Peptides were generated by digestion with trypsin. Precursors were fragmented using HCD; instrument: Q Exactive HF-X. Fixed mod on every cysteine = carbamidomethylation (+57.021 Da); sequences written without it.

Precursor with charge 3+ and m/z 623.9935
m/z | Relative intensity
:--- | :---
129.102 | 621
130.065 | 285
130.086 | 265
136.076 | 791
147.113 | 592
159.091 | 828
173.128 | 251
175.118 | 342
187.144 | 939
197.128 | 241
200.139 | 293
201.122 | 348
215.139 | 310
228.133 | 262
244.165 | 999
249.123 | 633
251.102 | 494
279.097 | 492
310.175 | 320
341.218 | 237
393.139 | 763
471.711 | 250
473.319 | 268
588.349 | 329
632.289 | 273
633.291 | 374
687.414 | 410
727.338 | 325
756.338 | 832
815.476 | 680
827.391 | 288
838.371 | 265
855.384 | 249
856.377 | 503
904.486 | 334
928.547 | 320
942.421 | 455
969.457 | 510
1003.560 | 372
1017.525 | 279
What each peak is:
147.11 y1 +K
473.32 y4 +LGR
588.35 y5 +D
687.41 y6 +V
815.48 y7 +Q
928.55 y8 +I
756.34 b6
942.42 b7 +W
471.71 b7++
129.10 y1-H2O
130.09 y1-NH3
341.22 IQV internal
159.09 imm W
Peptide: RNDQNQWIQVDLGRK [0.99]
Modified residues: none
Elemental formula: C79H128N28O25
Cleavages seen: 7 of 14
Residues the ladder does not order: R1-Q6, L12-R14